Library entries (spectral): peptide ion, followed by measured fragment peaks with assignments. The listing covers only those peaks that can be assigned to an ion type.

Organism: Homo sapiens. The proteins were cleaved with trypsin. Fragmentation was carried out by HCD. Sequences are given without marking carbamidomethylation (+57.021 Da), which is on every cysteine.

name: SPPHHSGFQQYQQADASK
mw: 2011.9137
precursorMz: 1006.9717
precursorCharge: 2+
peak_mz: [110.072,157.098,185.093,234.146,264.136,282.146,305.184,391.208,419.207,420.212,491.246,528.271,556.265,619.302,643.296,747.359,797.864,847.384,854.875,855.374,890.394,910.418,914.926,915.425,963.441,997.952,998.464,1038.480,1103.486,1266.560,1370.608,1394.620,1457.650,1594.712,1708.746,1709.740,1731.795]
rel_int: [12,79,61,24,94,23,51,11,44,60,29,24,53,26,14,27,37,14,26,52,35,29,48,100,15,33,82,12,26,30,11,29,42,44,13,24,17]
ann: ["imm(H)","a2","b2","y2","b3-H2O","b3","y3","a4","b4","y4","y5","a5","b5","y6","b6","y7","y14++","b8","b15++","b15++ isotope","b16++","y8","y16++","y16++ isotope","y17++","p-H2O++","p-NH3++","y9","b10","b11","y12","b12","y13","y14","b15","b15 isotope","y15"]
Reliability: 0.99